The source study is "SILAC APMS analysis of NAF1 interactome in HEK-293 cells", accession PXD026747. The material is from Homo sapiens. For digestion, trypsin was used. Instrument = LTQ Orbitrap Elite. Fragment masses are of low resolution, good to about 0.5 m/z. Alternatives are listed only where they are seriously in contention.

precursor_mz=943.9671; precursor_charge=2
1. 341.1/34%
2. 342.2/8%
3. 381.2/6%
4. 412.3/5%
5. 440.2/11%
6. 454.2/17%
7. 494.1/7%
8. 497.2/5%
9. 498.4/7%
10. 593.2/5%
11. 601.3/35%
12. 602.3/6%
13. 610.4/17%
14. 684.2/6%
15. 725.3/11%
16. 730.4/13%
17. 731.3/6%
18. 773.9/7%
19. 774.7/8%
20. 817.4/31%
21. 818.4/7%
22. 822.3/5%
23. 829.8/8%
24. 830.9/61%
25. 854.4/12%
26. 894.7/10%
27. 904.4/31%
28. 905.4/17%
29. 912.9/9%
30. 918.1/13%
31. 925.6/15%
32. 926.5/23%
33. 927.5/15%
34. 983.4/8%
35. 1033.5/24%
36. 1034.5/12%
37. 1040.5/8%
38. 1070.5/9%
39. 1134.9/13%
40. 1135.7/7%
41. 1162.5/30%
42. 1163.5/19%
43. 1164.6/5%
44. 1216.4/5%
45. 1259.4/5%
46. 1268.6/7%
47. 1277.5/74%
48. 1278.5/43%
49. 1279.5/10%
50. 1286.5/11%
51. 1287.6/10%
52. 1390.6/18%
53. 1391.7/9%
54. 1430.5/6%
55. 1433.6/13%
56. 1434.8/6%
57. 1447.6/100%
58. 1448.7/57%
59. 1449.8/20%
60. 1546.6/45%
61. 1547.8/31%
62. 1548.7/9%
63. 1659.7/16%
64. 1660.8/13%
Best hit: VQLVGLDEESSEFIC[+57.0215]R[+6.0201]
Certainty: very strong, 99%
PTMs: carbamidomethylation on C15 and a heavy SILAC label on R16
Calculated mass: 1885.9187 Da
Precursor mass error: +0.5 ppm
Intensity explained: 81%
Backbone bonds with an ion: 14 of 15
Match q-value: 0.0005
Protein match: DDB1- and CUL4-associated factor 7 (DCAF7, P61962)
Neutral mass: 1885.920 Da
Ion assignments:
mz,ion
1447.6,y12
1277.5,y10
830.9,y14++
1448.7,y12 isotope
1546.6,y13
1278.5,y10 isotope
601.3,y4
341.1,y2
1547.8,y13 isotope
817.4,y6
904.4,y7
1162.5,y9
1033.5,y8
1163.5,y9 isotope
1390.6,y11
610.4,b6
454.2,y3
905.4,y7 isotope
1659.7,y14
730.4,y5
1433.6,b13
1660.8,y14 isotope
1034.5,y8 isotope
854.4,b8
440.2,b4
725.3,b7
1286.5,b12
894.7,y15++
1287.6,b12 isotope
1070.5,b10
1391.7,y11 isotope
983.4,b9
1268.6,b12-H2O
818.4,y6 isotope
773.9,y13++
602.3,y4 isotope
1430.5,y12-NH3
731.3,y5 isotope
1434.8,b13 isotope
412.3,a4
593.2,b6-NH3
497.2,b5
1259.4,y10-H2O